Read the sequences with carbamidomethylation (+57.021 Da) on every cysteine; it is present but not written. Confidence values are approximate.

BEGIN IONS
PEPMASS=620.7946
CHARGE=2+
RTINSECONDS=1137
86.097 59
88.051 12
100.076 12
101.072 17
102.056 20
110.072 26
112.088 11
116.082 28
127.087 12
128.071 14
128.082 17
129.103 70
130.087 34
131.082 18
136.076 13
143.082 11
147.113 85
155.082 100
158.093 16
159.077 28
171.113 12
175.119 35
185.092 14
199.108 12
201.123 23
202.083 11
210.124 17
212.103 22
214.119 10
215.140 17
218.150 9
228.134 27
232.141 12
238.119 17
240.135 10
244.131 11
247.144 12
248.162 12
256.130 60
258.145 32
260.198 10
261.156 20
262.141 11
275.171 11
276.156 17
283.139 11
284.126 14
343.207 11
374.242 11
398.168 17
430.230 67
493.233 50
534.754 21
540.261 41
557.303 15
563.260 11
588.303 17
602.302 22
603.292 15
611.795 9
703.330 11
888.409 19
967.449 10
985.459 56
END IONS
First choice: PGTPGQDGTPGEK (99%)
Modifications: none
Mass error: +1.2 ppm
Share of listed intensity explained: 59%
Cleavages seen: 8 of 12
Species: Caenorhabditis elegans
Neutral mass: 1239.575 Da
Peaks accounted for: imm(Q) at 101.072, imm(E) at 102.056, a2 at 127.087, y1-H2O at 129.103, y1-NH3 at 130.087, int GT-CO at 131.082, y1 at 147.113, b2 at 155.082, int GT at 159.077, int TP-CO at 171.113, int TP at 199.108, a3 at 228.134, b3-H2O at 238.119, b3 at 256.130, y2-H2O at 258.145, y2 at 276.156, int PGQ at 283.139, int PGE at 284.126, int PGQD at 398.168, y4 at 430.230, y10(2+) at 493.233, y11-H2O(2+) at 534.754, y12-H2O(2+) at 563.260, y6 at 588.303, prec-H2O(2+) at 611.795, y7 at 703.330, y9 at 888.409, y10-H2O at 967.449, y10 at 985.459

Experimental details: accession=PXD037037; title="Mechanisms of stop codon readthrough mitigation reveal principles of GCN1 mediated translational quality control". The study's record names Caenorhabditis elegans and Homo sapiens. Digestion enzyme: trypsin. Tandem mass spectra were obtained on Q Exactive HF by means of HCD fragmentation.